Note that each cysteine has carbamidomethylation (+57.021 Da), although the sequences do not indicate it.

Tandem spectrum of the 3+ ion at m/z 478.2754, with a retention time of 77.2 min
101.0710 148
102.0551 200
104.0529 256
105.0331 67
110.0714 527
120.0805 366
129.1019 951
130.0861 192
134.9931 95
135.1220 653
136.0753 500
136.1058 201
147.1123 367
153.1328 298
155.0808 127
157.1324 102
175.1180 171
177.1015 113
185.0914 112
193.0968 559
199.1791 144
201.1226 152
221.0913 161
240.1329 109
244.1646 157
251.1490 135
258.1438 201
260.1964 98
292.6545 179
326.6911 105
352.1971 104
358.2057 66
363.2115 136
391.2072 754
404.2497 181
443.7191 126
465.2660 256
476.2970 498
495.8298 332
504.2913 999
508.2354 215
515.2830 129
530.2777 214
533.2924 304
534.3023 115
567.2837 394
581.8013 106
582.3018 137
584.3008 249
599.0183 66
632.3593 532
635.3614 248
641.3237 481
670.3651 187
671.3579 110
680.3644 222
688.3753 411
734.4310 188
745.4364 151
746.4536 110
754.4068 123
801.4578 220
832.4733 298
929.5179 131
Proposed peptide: RSFIPSLVEKEK [99%]
PTMs: none | Elemental formula: C65H109N17O19 | Explained intensity: 46% | Cleavages seen: 8 of 11 | Protein match: Ribosome biogenesis protein BOP1 (BOP1, Q14137) | Residues: 244-255 | Organism: Homo sapiens | Neutral mass: 1431.804 Da | Stretches of unproven order: R1-F3, K10-E11
Identified fragments:
ion	m/z
immonium E	102.0551
immonium F	120.0805
y1-H2O	129.1019
y1-NH3	130.0861
y1	147.1123
y2-H2O	258.1438
a3	363.2115
b3	391.2072
y3	404.2497
y8++	465.2660
a4	476.2970
b4	504.2913
b9++	515.2830
y4	533.2924
y5	632.3593
b6-H2O	670.3651
b6	688.3753
y6	745.4364
b7	801.4578
y7	832.4733
y8	929.5179

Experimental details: Material from Homo sapiens was analysed. Enzyme used for proteolysis: trypsin. Note that fragmentation was by HCD.